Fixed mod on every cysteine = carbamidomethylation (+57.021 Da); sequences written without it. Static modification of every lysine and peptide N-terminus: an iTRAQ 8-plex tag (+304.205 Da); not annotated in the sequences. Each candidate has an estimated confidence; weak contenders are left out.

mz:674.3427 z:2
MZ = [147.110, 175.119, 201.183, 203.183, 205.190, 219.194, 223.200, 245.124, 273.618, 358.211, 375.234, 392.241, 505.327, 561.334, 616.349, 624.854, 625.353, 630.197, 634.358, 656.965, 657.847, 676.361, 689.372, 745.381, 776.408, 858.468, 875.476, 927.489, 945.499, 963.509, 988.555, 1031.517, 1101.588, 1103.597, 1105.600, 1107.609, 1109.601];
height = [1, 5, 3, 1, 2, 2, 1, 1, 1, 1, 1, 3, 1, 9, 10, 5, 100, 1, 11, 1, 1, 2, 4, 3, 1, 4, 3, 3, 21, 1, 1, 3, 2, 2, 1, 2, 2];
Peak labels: 175.119 [y1]; 375.234 [y3]; 561.334 [y5]; 676.361 [y6]; 392.241 [b1]; 505.327 [b2]; 245.124 [y2-NH3]; 358.211 [y3-NH3]; 745.381 [y7-H3PO4]; 858.468 [y8-H3PO4]; 689.372 [b4-H3PO4]; 776.408 [b5-H3PO4]; 875.476 [b6-H3PO4]; 988.555 [b7-H3PO4]; 625.353 [p-H3PO4++]
Candidates: {"SIS[Phospho]DSVLSR": "99%"}
Precursor mass error: -3.1 ppm
Intensity explained: 65%
Cleavages seen: 6 of 8
Observed mass: 1346.671 Da
Order not fixed by the main ion series: S5-V6, L7-S8

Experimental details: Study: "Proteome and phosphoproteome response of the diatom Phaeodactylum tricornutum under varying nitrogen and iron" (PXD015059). Source species: Phaeodactylum tricornutum. Recorded for this sample: material: cells; fraction: fraction 1. MS/MS acquired on LTQ Orbitrap Velos.